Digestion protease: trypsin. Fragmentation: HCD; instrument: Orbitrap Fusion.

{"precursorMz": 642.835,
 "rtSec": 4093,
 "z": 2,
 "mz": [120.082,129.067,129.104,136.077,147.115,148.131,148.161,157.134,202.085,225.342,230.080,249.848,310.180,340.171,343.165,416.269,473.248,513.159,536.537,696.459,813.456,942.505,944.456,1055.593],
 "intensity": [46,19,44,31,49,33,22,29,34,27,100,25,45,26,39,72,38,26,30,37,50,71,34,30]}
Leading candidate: NDLENIIYYK, probability 99%
Modifications: none
Cleavages seen: 6 of 9
Marked peaks: 147.115 (y1), 310.180 (y2), 473.248 (y3), 813.456 (y6), 942.505 (y7), 1055.593 (y8), 230.080 (b2), 343.165 (b3), 129.104 (y1-H2O), 202.085 (a2), 136.077 (imm Y)